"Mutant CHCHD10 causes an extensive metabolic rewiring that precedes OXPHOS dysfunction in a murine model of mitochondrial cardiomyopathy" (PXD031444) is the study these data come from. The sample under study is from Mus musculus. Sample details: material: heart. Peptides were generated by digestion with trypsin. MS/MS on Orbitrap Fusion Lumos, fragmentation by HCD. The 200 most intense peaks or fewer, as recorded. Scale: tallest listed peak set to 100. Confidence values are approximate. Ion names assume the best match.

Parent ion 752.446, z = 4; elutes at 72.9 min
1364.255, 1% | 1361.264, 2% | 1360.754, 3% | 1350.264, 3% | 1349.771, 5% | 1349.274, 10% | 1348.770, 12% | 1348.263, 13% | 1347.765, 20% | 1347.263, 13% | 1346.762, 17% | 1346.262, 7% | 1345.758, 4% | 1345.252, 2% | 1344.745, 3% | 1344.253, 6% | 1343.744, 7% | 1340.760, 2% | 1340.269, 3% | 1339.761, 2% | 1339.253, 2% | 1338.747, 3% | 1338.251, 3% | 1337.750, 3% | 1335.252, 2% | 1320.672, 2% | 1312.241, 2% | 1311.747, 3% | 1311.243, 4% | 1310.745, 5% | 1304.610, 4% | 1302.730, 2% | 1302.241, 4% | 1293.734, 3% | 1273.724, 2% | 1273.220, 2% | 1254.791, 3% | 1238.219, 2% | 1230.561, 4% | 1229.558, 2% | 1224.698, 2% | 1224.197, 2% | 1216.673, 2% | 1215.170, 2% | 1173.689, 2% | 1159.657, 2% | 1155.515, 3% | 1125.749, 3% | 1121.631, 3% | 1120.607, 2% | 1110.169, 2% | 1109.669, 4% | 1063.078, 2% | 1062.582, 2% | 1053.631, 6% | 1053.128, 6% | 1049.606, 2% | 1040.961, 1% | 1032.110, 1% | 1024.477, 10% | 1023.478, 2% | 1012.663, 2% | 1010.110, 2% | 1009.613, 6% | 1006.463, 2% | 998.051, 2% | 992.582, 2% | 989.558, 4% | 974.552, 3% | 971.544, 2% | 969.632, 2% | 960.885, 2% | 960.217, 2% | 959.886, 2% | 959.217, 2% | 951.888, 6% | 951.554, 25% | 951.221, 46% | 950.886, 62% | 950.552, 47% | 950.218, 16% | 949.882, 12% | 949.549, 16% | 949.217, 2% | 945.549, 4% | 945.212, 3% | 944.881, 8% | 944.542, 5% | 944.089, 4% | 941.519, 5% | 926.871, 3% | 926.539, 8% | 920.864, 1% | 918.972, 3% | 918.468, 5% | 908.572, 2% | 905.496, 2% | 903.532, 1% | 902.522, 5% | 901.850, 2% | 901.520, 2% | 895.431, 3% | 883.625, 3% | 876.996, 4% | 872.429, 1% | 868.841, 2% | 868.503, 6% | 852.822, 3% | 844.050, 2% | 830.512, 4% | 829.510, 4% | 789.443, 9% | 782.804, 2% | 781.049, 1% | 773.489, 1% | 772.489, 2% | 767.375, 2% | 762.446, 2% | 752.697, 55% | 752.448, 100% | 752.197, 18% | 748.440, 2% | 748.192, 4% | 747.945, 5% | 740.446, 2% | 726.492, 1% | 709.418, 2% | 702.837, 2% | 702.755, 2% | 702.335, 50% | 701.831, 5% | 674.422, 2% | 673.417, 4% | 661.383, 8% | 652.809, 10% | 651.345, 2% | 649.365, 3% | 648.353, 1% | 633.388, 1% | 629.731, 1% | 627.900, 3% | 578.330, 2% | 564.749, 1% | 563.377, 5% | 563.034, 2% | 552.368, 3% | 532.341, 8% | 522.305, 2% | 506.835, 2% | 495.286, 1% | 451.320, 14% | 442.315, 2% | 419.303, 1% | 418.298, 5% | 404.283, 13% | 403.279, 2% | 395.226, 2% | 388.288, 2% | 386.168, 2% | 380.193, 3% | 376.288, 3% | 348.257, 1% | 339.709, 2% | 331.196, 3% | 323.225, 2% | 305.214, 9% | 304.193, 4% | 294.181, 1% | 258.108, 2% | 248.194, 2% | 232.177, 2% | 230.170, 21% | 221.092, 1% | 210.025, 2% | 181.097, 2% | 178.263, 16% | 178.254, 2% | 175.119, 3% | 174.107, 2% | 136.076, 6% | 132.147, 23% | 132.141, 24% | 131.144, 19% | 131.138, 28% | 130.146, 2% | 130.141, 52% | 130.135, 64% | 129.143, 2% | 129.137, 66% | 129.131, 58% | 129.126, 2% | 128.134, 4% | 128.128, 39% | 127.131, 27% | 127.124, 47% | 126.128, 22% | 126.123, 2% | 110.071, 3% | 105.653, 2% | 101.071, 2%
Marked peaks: 451.32 = y1 | 883.63 = y2 | 442.32 = y2^2 | 1012.66 = y3 | 506.84 = y3^2 | 1125.75 = y4 | 563.38 = y4^2 | 1254.79 = y5 | 627.90 = y5^2 | 844.05 = y6^2 | 563.03 = y6^3 | 908.57 = y7^2 | 944.09 = y8^2 | 629.73 = y8^3 | 1009.61 = y9^2 | 673.42 = y9^3 | 1053.13 = y10^2 | 1109.67 = y11^2 | 1173.69 = y12^2 | 782.80 = y12^3 | 1238.22 = y13^2 | 1302.24 = y14^2 | 868.50 = y14^3 | 404.28 = b1 | 532.34 = b2 | 661.38 = b3 | 789.44 = b4 | 902.52 = b5 | 989.56 = b6 | 1120.61 = b7 | 1320.67 = b9 | 877.00 = b10^2 | 941.52 = b11^2 | 998.05 = b12^2 | 1062.58 = b13^2 | 852.82 = b14^3 | 1293.73 = y14-17^2 | 971.54 = b6-18 | 376.29 = a1 | 633.39 = a3 | 747.95 = parent-18^4 | 748.19 = parent-17^4 | 752.45 = parent^4 | 386.17 = int. QEQ | 101.07 = imm(Q) | 305.21 = tag ion | 126.12 = reporter ion | 126.13 = reporter ion | 127.12 = reporter ion | 127.13 = reporter ion | 128.13 = reporter ion | 128.13 = reporter ion | 129.13 = reporter ion | 129.13 = reporter ion | 129.14 = reporter ion | 129.14 = reporter ion | 130.14 = reporter ion | 130.14 = reporter ion | 130.15 = reporter ion | 131.14 = reporter ion | 131.14 = reporter ion | 132.14 = reporter ion | 132.15 = reporter ion | 748.44 = parent-17^4 isotope | 752.70 = parent^4 isotope | 868.84 = y14^3 isotope | 903.53 = b5 isotope | 1010.11 = y9^2 isotope | 1053.63 = y10^2 isotope | 1063.08 = b13^2 isotope | 1110.17 = y11^2 isotope
Leading candidate: (+304.21)-VQEQLSMAEK(+304.21)ELEK(+304.21)K(+304.21), 99%
Mods: a TMTpro tag on the N-terminus, a TMTpro tag on K10, a TMTpro tag on K14 and a TMTpro tag on K15
Monoisotopic mass: 3005.7577 Da
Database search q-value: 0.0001
Measured neutral mass: 3005.755 Da